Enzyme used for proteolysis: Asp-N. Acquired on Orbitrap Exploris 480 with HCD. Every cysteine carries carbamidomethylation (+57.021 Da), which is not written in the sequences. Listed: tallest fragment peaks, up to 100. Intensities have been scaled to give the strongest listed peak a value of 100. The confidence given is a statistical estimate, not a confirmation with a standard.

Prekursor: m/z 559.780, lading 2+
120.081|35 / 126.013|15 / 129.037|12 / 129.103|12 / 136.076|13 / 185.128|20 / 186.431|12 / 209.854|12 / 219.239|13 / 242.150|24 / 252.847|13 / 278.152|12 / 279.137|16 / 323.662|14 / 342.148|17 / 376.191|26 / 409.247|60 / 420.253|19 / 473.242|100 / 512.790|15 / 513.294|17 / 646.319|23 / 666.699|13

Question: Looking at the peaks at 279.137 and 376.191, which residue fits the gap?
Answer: The residue mass of proline (P) is 97.053, which matches the gap of 97.054.

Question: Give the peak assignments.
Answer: 120.081 Imm-F, 185.128 b2, 242.150 b3, 279.137 y2, 342.148 int. PPM[+15.9949], 376.191 y3, 409.247 y4-CH4SO, 473.242 y4, 646.319 b7

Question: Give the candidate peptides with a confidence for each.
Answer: LAGAEGFPPM[+15.9949]L
Confidence: 98%

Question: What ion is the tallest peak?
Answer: Assignment for m/z 473.242: y4, i.e. the last 4 residues (PPML), charge 1+.

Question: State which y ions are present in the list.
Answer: y2, y3 and y4.

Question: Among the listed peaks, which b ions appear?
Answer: b2, b3 and b7.

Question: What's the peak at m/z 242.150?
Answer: The ion b3 gives the peak at m/z 242.150; it corresponds to the first 3 residues (LAG), charge 1+.